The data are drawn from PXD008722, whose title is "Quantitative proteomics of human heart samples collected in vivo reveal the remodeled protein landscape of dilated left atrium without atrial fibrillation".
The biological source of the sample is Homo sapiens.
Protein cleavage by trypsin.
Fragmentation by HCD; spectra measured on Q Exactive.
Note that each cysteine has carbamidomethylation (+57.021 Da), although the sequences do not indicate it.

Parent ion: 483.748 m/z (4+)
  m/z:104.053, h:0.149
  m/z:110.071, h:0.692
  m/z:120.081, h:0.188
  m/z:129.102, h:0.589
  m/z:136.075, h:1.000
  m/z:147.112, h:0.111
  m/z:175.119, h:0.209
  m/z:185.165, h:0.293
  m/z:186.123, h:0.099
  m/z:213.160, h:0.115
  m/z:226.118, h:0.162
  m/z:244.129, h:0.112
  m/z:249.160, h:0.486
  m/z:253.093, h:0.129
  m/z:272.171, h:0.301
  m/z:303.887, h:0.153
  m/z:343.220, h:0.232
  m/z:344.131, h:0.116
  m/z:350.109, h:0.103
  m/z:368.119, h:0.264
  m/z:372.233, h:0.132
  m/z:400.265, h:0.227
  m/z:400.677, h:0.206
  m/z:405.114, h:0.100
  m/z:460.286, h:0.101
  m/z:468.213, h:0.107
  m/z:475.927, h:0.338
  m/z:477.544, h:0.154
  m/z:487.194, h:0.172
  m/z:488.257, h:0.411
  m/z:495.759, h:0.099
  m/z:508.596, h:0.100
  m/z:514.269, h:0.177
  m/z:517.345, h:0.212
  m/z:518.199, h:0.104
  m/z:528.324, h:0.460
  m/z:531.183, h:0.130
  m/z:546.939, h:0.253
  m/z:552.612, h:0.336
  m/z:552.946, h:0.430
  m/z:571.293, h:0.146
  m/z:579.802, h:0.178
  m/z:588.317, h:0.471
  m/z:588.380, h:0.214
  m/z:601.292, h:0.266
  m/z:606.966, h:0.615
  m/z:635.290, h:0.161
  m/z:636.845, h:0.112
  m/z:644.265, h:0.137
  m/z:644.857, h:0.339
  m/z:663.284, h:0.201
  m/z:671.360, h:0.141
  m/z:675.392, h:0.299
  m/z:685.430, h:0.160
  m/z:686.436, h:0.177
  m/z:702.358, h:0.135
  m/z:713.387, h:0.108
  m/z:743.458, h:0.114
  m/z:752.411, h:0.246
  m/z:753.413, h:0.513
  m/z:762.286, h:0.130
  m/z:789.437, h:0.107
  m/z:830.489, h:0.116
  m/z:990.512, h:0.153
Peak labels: {"110.07": "immonium H", "120.08": "immonium F", "136.08": "immonium Y", "175.12": "y_1", "186.12": "GK internal", "249.16": "a_2", "253.09": "N(deam)H internal", "272.17": "y_2", "368.12": "DN(deam)H internal", "400.27": "y_3", "475.93": "y_12(3+)", "495.76": "y_8(2+)", "514.27": "y_13(3+)", "528.32": "y_4", "531.18": "YDN(deam)H internal", "552.61": "y_14(3+)", "552.95": "y_14(3+) iso1", "579.80": "y_10-NH3(2+)", "588.32": "y_10(2+)", "606.97": "y_15(3+)", "644.27": "b_5", "644.86": "y_11(2+)", "675.39": "y_5", "713.39": "y_12(2+)", "789.44": "y_6", "990.51": "y_8"}
Likeliest peptide: LYDN(deam)HLGKSNNFQKPR (prob. 0.90)
Matched intensity: 53%
Cleavages seen: 13 of 15
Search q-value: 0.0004